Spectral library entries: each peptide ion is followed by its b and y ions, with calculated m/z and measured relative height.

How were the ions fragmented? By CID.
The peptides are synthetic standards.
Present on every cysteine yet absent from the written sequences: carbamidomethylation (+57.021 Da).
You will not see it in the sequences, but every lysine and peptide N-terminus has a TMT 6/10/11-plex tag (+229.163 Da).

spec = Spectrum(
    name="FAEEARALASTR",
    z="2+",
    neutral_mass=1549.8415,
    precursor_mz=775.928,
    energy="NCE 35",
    peaks=[(276.167,42,"y(2)"),(363.199,83,"y(3)"),(377.239,250,"b(1)"),(423.251,166,"y(8)(2+)"),(434.236,42,"y(4)"),(448.276,208,"b(2)"),(467.253,83,"b(6)(2+)"),(487.773,208,"y(9)(2+)"),(502.772,83,"b(7)(2+)"),(547.320,166,"y(5)"),(559.314,83,"b(8)(2+)"),(577.318,916,"b(3)"),(587.812,125,"y(11)(2+)"),(594.832,208,"b(9)(2+)"),(618.357,541,"y(6)"),(638.348,208,"b(10)(2+)"),(688.872,749,"b(11)(2+)"),(706.361,999,"b(4)"),(845.495,666,"y(8)"),(933.499,291,"b(6)"),(974.538,416,"y(9)"),(1103.580,42,"y(10)"),(1117.620,83,"b(8)"),(1174.617,83,"y(11)"),(1188.657,125,"b(9)"),(1275.689,83,"b(10)"),(1376.737,541,"b(11)")]
)

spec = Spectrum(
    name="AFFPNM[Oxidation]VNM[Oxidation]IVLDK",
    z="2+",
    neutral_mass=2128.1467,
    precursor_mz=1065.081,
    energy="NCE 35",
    peaks=[(301.207,50,"b(1)"),(376.276,480,"y(1)"),(448.276,370,"b(2)"),(491.303,120,"y(2)"),(539.312,10,"y(7)(2+)"),(595.344,559,"b(3)"),(604.387,230,"y(3)"),(692.397,20,"b(4)"),(703.455,170,"y(4)"),(719.386,20,"y(10)(2+)"),(767.912,70,"y(11)(2+)"),(806.440,140,"b(5)"),(816.539,80,"y(5)"),(841.446,70,"y(12)(2+)"),(914.981,40,"y(13)(2+)"),(953.475,20,"b(6)"),(963.575,20,"y(6)"),(1077.618,10,"y(7)"),(1313.622,110,"b(9)"),(1323.721,100,"y(9)"),(1426.706,150,"b(10)"),(1437.764,60,"y(10)"),(1525.774,180,"b(11)"),(1534.817,999,"y(11)"),(1638.859,110,"b(12)"),(1681.885,190,"y(12)"),(1753.885,390,"b(13)"),(1828.954,80,"y(13)")]
)

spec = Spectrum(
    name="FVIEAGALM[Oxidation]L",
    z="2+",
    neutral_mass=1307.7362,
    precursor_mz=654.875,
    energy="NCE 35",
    peaks=[(279.137,140,"y(2)"),(392.221,70,"y(3)"),(463.258,10,"y(4)"),(476.307,20,"b(2)"),(520.280,50,"y(5)"),(589.391,999,"b(3)"),(591.317,80,"y(6)"),(718.434,80,"b(4)"),(720.360,40,"y(7)"),(789.471,70,"b(5)"),(833.444,10,"y(8)"),(846.492,30,"b(6)"),(917.529,180,"b(7)"),(1030.613,290,"b(8)")]
)

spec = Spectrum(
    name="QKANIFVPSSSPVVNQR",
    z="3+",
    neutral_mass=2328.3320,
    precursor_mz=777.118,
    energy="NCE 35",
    peaks=[(358.229,10,"b(1)"),(393.766,10,"b(3)(2+)"),(450.787,150,"b(4)(2+)"),(507.329,190,"b(5)(2+)"),(516.289,10,"y(4)"),(535.783,60,"y(10)(2+)"),(580.863,589,"b(6)(2+)"),(585.317,10,"y(11)(2+)"),(615.357,10,"y(5)"),(630.397,999,"b(7)(2+)"),(712.410,110,"y(6)"),(722.440,20,"b(9)(2+)"),(799.442,30,"y(7)"),(809.472,20,"b(11)(2+)"),(886.474,40,"y(8)"),(907.532,20,"b(13)(2+)"),(957.067,10,"b(14)(2+)"),(973.506,40,"y(9)"),(986.562,20,"y(16)(2+)"),(1013.651,20,"b(5)"),(1070.559,659,"y(10)"),(1160.719,30,"b(6)"),(1169.627,60,"y(11)"),(1259.788,80,"b(7)"),(1316.696,30,"y(12)")]
)

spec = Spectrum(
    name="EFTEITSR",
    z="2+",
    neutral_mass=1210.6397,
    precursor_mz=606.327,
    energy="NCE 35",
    peaks=[(175.119,40,"y(1)"),(262.151,40,"y(2)"),(359.213,300,"b(1)"),(363.199,40,"y(3)"),(476.283,899,"y(4)"),(506.281,170,"b(2)"),(706.373,160,"y(6)"),(736.371,999,"b(4)"),(849.456,509,"b(5)"),(853.441,420,"y(7)"),(950.503,260,"b(6)"),(1037.535,160,"b(7)")]
)